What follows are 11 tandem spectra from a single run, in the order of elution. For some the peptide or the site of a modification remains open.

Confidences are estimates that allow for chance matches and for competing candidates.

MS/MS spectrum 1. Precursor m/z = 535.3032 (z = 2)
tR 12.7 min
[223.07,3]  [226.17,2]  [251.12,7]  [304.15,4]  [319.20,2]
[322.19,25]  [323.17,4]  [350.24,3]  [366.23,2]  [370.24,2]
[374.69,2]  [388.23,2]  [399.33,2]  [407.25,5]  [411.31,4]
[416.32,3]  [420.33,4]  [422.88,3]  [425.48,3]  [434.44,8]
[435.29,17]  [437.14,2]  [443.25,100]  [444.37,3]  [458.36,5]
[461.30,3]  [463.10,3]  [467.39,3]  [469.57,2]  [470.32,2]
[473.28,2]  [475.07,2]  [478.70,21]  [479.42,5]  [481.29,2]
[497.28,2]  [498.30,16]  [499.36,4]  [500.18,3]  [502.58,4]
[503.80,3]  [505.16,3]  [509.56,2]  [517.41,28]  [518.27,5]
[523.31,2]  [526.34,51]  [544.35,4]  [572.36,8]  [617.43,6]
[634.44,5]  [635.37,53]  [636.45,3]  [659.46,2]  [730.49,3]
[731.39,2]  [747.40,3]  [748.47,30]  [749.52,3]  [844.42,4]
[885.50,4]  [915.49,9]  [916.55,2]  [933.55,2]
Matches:
1) IAHLHSANAK[Label:13C(6)15N(2)] 0.99
Calculated monoisotopic mass: 1068.5920 Da | Cleavages seen: 8 of 9 | Residues the ladder does not order: A7-N8
Labelled peaks: y2 = 226.17 | b3-H2O = 304.15 | b3 = 322.19 | y7++ = 374.69 | a4 = 407.25 | y4 = 411.31 | y8-H2O++ = 434.44 | b4 = 435.29 | y8++ = 443.25 | y9++ = 478.70 | y5-NH3 = 481.29 | y5 = 498.30 | y5 iso1 = 499.36 | prec-H2O++ = 526.34 | a5 = 544.35 | b5 = 572.36 | y6-H2O = 617.43 | y6 = 635.37 | y6 iso1 = 636.45 | b6 = 659.46 | y7 = 748.47 | y7 iso1 = 749.52 | b8 = 844.42 | y8 = 885.50 | b9 = 915.49 | b9 iso1 = 916.55

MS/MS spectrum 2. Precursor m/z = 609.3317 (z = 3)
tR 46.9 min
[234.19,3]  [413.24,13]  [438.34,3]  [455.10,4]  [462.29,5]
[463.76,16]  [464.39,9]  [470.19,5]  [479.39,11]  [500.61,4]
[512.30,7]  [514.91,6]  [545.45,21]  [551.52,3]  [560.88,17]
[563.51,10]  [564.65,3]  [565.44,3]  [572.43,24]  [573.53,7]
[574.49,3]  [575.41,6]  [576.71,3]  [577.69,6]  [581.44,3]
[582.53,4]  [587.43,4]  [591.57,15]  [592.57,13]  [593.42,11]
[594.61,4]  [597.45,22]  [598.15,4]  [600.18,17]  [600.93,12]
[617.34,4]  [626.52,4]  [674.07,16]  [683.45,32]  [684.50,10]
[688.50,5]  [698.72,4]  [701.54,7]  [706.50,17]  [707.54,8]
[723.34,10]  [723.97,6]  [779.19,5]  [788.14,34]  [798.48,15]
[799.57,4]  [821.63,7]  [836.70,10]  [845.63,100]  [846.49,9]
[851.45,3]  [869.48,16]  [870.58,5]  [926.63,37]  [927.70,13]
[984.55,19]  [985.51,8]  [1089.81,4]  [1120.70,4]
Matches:
1) K[Label:13C(6)15N(2)]DEVIIK[Label:13C(6)15N(2)]DADGNVVER[Label:13C(6)15N(4)] 0.99
Calculated monoisotopic mass: 1824.9792 Da | Cleavages seen: 14 of 15 | Residues the ladder does not order: V14-E15
Labelled peaks: b2-H2O = 234.19 | y3 = 413.24 | b4-H2O = 462.29 | b8++ = 479.39 | y4 = 512.30 | b9++ = 514.91 | y10++ = 560.88 | b10-H2O++ = 563.51 | b10++ = 572.43 | b5-H2O = 575.41 | y11++ = 617.34 | y5 = 626.52 | y12++ = 674.07 | y6 = 683.45 | y6 iso1 = 684.50 | b6-H2O = 688.50 | b6 = 706.50 | y13++ = 723.34 | y14++ = 788.14 | y7 = 798.48 | y7 iso1 = 799.57 | b15++ = 821.63 | y15-H2O++ = 836.70 | y15++ = 845.63 | y8-H2O = 851.45 | y8 = 869.48 | y8 iso1 = 870.58 | y9 = 984.55 | y9 iso1 = 985.51 | y10 = 1120.70

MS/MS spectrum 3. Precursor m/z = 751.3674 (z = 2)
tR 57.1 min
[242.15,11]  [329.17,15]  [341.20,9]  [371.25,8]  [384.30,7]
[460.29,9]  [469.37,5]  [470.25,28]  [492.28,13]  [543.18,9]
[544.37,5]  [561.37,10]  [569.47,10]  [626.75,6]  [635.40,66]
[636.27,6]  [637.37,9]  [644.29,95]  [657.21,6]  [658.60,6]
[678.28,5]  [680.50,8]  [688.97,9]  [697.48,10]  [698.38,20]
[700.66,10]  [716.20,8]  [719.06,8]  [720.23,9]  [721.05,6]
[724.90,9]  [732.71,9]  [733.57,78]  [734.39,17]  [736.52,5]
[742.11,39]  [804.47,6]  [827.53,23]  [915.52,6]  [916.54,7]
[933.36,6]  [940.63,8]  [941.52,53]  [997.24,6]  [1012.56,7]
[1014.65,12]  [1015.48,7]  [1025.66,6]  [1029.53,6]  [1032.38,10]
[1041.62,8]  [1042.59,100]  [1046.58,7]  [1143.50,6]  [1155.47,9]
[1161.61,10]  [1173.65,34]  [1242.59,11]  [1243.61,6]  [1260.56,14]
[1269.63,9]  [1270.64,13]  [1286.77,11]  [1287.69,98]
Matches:
1) TINMTNEEVEVSK[Label:13C(6)15N(2)] 0.99
Calculated monoisotopic mass: 1500.7221 Da | Cleavages seen: 10 of 12 | Residues the ladder does not order: T1-I2, S12-K13
Labelled peaks: y2 = 242.15 | b3 = 329.17 | y3 = 341.20 | b4 = 460.29 | y4 = 470.25 | b5-H2O = 543.18 | b5 = 561.37 | y5 = 569.47 | y11-H2O++ = 635.40 | y11++ = 644.29 | b6-H2O = 657.21 | y6-H2O = 680.50 | y6 = 698.38 | prec-H2O++ = 742.11 | b7 = 804.47 | y7 = 827.53 | b8-H2O = 915.52 | b8-NH3 = 916.54 | b8 = 933.36 | y8 = 941.52 | b9-H2O = 1014.65 | y9-NH3 = 1025.66 | b9 = 1032.38 | y9 = 1042.59 | b10-H2O = 1143.50 | b10 = 1161.61 | y10 = 1173.65 | b11-H2O = 1242.59 | b11 = 1260.56 | y11-H2O = 1269.63 | y11-NH3 = 1270.64 | y11 = 1287.69

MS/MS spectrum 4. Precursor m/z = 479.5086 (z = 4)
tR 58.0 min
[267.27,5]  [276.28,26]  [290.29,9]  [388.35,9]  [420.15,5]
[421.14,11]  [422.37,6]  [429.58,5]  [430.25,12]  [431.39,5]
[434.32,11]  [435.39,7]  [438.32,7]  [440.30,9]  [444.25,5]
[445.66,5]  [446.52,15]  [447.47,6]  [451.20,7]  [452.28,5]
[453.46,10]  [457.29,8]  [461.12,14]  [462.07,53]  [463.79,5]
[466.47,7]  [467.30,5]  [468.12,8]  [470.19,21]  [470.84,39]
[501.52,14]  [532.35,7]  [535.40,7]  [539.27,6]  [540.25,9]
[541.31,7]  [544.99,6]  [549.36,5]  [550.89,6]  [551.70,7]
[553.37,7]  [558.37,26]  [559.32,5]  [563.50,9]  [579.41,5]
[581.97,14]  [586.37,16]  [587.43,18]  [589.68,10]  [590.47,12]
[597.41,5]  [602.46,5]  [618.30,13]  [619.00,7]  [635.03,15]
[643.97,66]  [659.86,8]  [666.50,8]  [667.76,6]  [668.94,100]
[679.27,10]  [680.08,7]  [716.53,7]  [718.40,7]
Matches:
1) GAHTIVTDR[Label:13C(6)15N(4)]PDLAQQFK[Label:13C(6)15N(2)] 0.99
Calculated monoisotopic mass: 1914.0078 Da | Cleavages seen: 6 of 16 | Residues the ladder does not order: G1-V6, D8-D11, Q15-K17
Labelled peaks: b6++ = 290.29 | y3 = 430.25 | y3 iso1 = 431.39 | y11+++ = 446.52 | b13+++ = 453.46 | y4-H2O = 540.25 | y4 = 558.37 | y4 iso1 = 559.32 | b6 = 579.41 | b11++ = 587.43 | y10++ = 618.30 | b12-H2O++ = 635.03 | b12++ = 643.97 | y11++ = 668.94 | b13++ = 679.27

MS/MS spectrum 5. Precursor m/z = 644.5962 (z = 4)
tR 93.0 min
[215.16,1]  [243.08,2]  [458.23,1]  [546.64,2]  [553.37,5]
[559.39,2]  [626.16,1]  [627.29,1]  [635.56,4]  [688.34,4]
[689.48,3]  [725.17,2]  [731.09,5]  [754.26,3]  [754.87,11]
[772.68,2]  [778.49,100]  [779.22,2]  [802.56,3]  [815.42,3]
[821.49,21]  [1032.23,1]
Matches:
1) IEAAQYFDGK[Label:13C(6)15N(2)]GEIPR[Label:13C(6)15N(4)]EDVATVLK[Label:13C(6)15N(2)] 0.75
Labelled peaks: a2 = 215.16 | b2 = 243.08 | y20+++ = 754.87 | y21+++ = 778.49 | y22+++ = 821.49

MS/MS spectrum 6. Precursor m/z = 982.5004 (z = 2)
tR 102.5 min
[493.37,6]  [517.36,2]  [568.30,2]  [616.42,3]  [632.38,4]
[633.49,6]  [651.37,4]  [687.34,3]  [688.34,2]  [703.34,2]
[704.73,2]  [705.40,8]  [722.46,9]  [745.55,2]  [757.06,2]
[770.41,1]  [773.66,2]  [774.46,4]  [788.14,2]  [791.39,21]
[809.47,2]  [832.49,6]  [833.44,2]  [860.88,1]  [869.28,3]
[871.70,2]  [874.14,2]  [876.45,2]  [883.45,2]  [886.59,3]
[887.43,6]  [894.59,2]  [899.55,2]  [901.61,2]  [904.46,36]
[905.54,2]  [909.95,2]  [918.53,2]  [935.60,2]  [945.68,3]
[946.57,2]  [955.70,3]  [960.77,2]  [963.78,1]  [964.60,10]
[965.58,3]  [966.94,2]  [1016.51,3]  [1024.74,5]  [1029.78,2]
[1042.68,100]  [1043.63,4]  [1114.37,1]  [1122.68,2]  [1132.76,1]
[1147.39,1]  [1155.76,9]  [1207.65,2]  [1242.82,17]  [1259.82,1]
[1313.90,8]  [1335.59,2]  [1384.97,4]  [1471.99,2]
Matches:
1) [Carbamidomethyl]-YGNTSAASIPLSIDQELK 0.70
Labelled peaks: b4 = 493.37 | y5 = 632.38 | b6-H2O = 633.49 | b6 = 651.37 | b7-NH3 = 705.40 | b7 = 722.46 | y6 = 745.55 | b8-H2O = 791.39 | y7 = 832.49 | y7 iso1 = 833.44 | b9-H2O = 904.46 | y8 = 945.68 | y9-H2O = 1024.74 | y9 = 1042.68 | y9 iso1 = 1043.63 | y10 = 1155.76 | y11 = 1242.82 | y12 = 1313.90 | y13 = 1384.97 | y14 = 1471.99

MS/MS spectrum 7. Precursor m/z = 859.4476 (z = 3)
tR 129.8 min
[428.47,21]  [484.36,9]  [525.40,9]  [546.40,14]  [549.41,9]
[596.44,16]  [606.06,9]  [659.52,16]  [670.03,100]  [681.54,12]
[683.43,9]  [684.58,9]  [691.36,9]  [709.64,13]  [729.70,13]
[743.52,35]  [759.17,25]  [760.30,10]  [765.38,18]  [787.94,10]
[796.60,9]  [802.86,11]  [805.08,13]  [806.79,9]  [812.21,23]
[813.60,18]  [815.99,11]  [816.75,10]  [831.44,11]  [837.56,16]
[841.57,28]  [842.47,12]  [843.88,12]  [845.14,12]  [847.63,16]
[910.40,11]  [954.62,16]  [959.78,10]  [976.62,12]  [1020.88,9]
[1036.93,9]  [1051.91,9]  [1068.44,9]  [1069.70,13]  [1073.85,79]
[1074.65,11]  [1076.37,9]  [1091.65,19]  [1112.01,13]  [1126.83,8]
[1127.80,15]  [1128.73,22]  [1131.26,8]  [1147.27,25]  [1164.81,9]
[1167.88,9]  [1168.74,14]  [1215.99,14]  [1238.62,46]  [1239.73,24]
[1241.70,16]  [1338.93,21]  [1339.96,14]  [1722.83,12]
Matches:
1) VRDLLSEYDFPGDDVPVIAGSALK 0.99
Calculated monoisotopic mass: 2575.3170 Da | Cleavages seen: 15 of 23 | Residues the ladder does not order: V1-L4, L5-S6, G12-D13, G20-L23
Labelled peaks: y9++ = 428.47 | b4 = 484.36 | y6 = 546.40 | y7 = 659.52 | y14++ = 670.03 | b6 = 684.58 | y15++ = 743.52 | b7-NH3 = 796.60 | b14++ = 812.21 | b7 = 813.60 | y9-H2O = 837.56 | b16++ = 910.40 | y10 = 954.62 | b17++ = 959.78 | b8 = 976.62 | b19++ = 1051.91 | y11 = 1069.70 | b9 = 1091.65 | b23++ = 1215.99 | b10 = 1238.62 | b10 iso1 = 1239.73 | y13 = 1241.70 | y14 = 1338.93 | y14 iso1 = 1339.96

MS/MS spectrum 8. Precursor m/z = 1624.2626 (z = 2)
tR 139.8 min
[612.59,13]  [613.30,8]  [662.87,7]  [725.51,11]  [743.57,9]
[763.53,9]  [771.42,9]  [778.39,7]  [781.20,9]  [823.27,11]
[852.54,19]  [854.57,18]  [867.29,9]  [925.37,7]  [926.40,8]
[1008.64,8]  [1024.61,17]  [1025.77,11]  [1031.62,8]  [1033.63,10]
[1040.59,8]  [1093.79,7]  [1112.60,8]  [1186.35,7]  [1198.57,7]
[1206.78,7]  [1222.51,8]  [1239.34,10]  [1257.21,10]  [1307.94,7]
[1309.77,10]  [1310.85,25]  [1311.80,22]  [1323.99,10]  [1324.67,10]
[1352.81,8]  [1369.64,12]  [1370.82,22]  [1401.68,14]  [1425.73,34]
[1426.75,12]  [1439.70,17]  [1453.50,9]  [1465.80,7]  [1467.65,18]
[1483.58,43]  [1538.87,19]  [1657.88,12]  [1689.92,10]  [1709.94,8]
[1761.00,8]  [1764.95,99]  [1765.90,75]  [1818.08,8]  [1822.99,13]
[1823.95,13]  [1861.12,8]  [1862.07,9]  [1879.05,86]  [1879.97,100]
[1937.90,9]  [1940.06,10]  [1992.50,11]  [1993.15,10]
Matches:
1) GDEQYIFGDC[Carbamidomethyl]AINPELDSQGLAEIAVESAK[Label:13C(6)15N(2)] 0.90
Calculated monoisotopic mass: 3246.5118 Da | Cleavages seen: 10 of 29 | Residues the ladder does not order: G1-F7, G8-I12, P14-E15, S18-L21, A25-K30
Labelled peaks: y6 = 612.59 | y7 = 725.51 | y8 = 854.57 | y9 = 925.37 | b9-NH3 = 1008.64 | y23++ = 1198.57 | y12-NH3 = 1206.78 | b11-NH3 = 1239.34 | y13 = 1310.85 | y13 iso1 = 1311.80 | b12-NH3 = 1352.81 | b12 = 1369.64 | y14 = 1425.73 | y14 iso1 = 1426.75 | b13-H2O = 1465.80 | b13 = 1483.58 | y15 = 1538.87 | b15 = 1709.94 | y17 = 1764.95 | y17 iso1 = 1765.90 | b16 = 1822.99 | b16 iso1 = 1823.95 | y18-H2O = 1861.12 | y18-H2O iso1 = 1862.07 | y18 = 1879.05 | y18 iso1 = 1879.97 | b17 = 1937.90

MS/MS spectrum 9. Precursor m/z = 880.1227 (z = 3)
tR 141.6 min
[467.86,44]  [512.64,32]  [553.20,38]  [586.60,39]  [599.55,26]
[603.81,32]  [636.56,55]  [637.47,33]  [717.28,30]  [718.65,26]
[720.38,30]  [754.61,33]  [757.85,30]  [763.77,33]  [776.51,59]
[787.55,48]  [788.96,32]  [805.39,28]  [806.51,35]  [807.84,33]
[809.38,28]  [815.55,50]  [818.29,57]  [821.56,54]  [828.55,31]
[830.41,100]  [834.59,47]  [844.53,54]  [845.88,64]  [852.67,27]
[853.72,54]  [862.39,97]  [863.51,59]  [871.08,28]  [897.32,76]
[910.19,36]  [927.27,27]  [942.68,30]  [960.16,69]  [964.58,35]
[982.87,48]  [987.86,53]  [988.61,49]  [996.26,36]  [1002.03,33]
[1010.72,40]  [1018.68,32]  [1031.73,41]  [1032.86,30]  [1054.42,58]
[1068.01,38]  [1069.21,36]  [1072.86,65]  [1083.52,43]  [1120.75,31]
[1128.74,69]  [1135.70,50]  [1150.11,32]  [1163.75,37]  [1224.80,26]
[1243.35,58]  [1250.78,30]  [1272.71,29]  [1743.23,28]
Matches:
1) ELFNVIQADEIGADIITC[Carbamidomethyl]PADVVK[Label:13C(6)15N(2)] 0.90
Calculated monoisotopic mass: 2637.3451 Da | Cleavages seen: 9 of 23 | Residues the ladder does not order: E1-N4, I6-Q7, E10-I11, G12-I15, T17-C18, P19-K24
Labelled peaks: y6 = 636.56 | y15++ = 805.39 | b7 = 844.53 | y16++ = 862.39 | b16++ = 871.08 | y8 = 897.32 | b18++ = 1002.03 | y9 = 1010.72 | y19++ = 1018.68 | y20++ = 1068.01 | b11 = 1272.71

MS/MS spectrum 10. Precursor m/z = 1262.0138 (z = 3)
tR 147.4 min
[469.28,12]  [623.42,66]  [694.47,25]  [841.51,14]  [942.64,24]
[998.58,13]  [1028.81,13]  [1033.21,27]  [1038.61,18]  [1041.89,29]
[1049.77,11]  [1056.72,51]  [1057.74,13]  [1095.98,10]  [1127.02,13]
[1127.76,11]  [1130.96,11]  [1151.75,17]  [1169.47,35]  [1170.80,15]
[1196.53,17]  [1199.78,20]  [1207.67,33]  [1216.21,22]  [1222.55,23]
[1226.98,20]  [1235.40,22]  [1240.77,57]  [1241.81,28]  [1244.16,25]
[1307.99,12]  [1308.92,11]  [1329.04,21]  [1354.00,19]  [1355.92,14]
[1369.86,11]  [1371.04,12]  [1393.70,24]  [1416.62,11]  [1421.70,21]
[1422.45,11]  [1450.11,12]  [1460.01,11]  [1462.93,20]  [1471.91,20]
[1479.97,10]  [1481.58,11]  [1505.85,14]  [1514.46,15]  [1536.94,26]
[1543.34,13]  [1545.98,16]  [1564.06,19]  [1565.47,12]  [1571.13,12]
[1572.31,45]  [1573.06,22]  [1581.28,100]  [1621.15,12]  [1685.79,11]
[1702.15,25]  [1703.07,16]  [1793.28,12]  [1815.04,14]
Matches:
1) ALDDETLQIELEK[Label:13C(6)15N(2)]PVPYINQLLALNTFAPQNEK[Label:13C(6)15N(2)] 0.90
Calculated monoisotopic mass: 3782.9953 Da | Cleavages seen: 14 of 32 | Residues the ladder does not order: A1-Q8, L11-E12, K13-V15, P16-N19, Q20-L21, P29-K33
Labelled peaks: y5 = 623.42 | y6 = 694.47 | y7 = 841.51 | y8 = 942.64 | b18++ or y9-H2O = 1038.61 | y18++ = 1041.89 | y9 = 1056.72 | y9 iso1 = 1057.74 | b19++ = 1095.98 | y10 = 1169.47 | y21++ = 1207.67 | b21++ = 1216.21 | y11 = 1240.77 | y23++ = 1329.04 | y12 = 1354.00 | b24-H2O++ = 1355.92 | y24++ = 1393.70 | y25++ = 1450.11 | b27-H2O++ = 1536.94 | b27++ = 1545.98 | b28-H2O++ = 1572.31 | b28++ = 1581.28 | y28++ or b29-H2O++ = 1621.15

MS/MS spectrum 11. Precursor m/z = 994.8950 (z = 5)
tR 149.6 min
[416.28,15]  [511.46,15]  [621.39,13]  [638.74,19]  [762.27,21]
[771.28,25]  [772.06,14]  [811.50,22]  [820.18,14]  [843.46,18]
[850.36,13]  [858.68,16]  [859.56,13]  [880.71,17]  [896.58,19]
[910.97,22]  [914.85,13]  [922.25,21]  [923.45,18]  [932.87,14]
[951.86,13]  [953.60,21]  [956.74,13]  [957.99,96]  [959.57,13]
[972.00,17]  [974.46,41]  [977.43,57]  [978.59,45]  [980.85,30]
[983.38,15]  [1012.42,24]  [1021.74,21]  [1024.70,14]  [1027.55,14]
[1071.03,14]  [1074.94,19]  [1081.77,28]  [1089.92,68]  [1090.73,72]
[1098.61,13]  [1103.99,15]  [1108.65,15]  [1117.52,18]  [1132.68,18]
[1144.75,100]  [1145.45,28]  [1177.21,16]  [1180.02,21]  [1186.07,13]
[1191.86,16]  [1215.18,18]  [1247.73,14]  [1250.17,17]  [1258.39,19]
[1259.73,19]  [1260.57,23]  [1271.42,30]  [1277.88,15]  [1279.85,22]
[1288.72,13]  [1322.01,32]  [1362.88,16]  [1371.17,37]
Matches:
1) IPYIEWEEDGLLTIQDNPYIDYQDVLNWIIK[Label:13C(6)15N(2)]M[Oxidation]NEHYVVEK[Label:13C(6)15N(2)] 0.55
Labelled peaks: y15++ = 974.46 | y17++ = 1081.77 | b21++ = 1259.73

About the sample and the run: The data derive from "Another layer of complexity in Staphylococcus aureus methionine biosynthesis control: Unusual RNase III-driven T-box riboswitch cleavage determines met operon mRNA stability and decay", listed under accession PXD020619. Species of origin: Staphylococcus aureus subsp. aureus str. Newman. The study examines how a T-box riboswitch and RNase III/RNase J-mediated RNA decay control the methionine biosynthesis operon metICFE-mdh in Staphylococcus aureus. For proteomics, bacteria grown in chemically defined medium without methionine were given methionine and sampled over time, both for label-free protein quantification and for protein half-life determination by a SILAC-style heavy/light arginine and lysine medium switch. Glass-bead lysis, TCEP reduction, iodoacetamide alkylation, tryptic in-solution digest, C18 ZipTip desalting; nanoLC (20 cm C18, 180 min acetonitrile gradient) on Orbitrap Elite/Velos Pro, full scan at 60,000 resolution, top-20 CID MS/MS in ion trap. The protease used was trypsin. The method of fragmentation was CID. Expect fragment mass errors of up to 0.5 m/z.